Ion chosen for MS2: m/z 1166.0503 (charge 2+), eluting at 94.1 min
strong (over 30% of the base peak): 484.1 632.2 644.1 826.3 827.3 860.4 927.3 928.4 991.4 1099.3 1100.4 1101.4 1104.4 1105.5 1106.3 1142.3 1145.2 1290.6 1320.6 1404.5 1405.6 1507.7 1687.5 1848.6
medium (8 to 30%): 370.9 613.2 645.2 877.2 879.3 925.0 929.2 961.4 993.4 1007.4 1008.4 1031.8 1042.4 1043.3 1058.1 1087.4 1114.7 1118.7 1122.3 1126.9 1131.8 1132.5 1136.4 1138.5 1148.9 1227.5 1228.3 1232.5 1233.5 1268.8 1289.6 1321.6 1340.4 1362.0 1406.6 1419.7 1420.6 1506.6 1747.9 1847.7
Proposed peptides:
* [Carbamidomethyl]-ASLSFWELLQGDPWC[Carbamidomethyl]PDPR 35%
* another sequence or form 65%
Precursor neutral mass: 2330.086 Da
Annotated peaks:
* 484.1 = y4
* 644.1 = y5
* 645.2 = y5 M+1
* 927.3 = y7
* 928.4 = y7 M+1
* 991.4 = b8
* 1042.4 = y8
* 1099.3 = y9
* 1100.4 = y9 M+1
* 1104.4 = b9
* 1227.5 = y10
* 1232.5 = b10
* 1289.6 = b11
* 1340.4 = y11
* 1404.5 = b12
* 1405.6 = b12 M+1
* 1847.7 = b15

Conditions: Proteins were subjected to digestion with trypsin. For these spectra the fragmentation method was CID. Fragments were measured at unit resolution, so match them within 0.5 m/z.